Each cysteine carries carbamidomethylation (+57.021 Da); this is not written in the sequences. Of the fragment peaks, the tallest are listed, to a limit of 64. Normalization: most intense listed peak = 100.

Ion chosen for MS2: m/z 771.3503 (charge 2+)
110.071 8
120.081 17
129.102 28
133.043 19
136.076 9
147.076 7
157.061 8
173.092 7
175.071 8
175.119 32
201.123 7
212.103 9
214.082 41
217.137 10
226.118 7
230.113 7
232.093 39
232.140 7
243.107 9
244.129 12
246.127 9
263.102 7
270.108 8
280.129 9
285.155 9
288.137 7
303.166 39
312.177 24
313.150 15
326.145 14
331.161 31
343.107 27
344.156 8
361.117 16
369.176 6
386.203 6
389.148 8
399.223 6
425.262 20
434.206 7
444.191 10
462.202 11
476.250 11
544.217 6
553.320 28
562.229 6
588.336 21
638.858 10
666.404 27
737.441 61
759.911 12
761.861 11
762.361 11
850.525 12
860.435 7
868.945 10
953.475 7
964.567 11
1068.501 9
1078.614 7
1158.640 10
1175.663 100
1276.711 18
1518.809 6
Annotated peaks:
y_2 +NF: 280.129
y_4 +PV: 476.250
y_8: 953.475
y_9 +D: 1068.501
b_3 +EAC: 361.117
y_2-NH3: 263.102
b_3-H2O: 343.107
a_2: 173.092
F immonium: 120.081
C(cam) immonium: 133.043
Rank 1: EACLDSFDKPVNF
Confidence in the match: fairly high
Error: -0.5 ppm
Explained intensity: 13%
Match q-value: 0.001
From protein: Dihydrolipoyl dehydrogenase (A0A0F7SML6)
Protein positions: 1030-1042
Species: Phaffia rhodozyma

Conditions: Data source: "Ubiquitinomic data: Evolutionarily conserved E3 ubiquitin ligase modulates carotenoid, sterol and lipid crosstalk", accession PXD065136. Sample species: Phaffia rhodozyma. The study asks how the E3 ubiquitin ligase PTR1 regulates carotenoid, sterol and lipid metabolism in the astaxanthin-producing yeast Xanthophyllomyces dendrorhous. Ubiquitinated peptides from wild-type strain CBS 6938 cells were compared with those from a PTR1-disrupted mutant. Sample details: strain: CBS 6938; material: cells; time: 12 h culture; extract: K-ε-GG ubiquitin remnant peptide enrichment. Proteolysis was carried out with trypsin. Note that the data were acquired on Q Exactive HF-X with HCD fragmentation.